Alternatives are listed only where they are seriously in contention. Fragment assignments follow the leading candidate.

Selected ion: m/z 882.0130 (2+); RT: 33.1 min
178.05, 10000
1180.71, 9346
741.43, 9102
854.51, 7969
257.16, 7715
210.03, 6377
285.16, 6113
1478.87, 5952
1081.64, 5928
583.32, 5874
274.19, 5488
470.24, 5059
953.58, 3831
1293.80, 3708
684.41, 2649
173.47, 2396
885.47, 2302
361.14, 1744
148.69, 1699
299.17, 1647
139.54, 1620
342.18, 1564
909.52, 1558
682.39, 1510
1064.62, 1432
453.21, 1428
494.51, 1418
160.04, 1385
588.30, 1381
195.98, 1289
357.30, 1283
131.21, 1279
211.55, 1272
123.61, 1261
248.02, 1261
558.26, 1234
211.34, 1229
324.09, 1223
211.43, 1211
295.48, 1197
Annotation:
ion	m/z
y_2 +VR	274.19
y_6	684.41
y_7 +G	741.43
y_8 +I	854.51
y_9 +V	953.58
y_10 +Q	1081.64
y_11 +V	1180.71
y_12 +I	1293.80
y_14 +GQ	1478.87
b_2 +(cam)-NI	285.16
b_3 +G	342.18
b_4 +Q	470.24
b_5 +I	583.32
b_6 +V	682.39
b_8 +QV	909.52
y_10-17	1064.62
b_4-17	453.21
a_2	257.16
int IGQ	299.17
Matches:
- (cam)-NIGQIVQVIGPVVDVR | 55%
Precursor neutral mass: 1762.011 Da

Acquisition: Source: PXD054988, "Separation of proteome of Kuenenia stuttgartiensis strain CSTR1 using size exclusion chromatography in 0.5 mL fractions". organism=Candidatus Kuenenia stuttgartensis. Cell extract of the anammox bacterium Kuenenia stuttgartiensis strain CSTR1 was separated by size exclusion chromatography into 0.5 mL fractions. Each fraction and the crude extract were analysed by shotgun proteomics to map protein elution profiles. The sample: run type: fraction series; strain: CSTR1; material: cell extract; extract: size exclusion fraction F18 (0.5 mL); fraction: F18. Proteins were digested with trypsin. Spectra were recorded on Orbitrap Fusion using HCD fragmentation.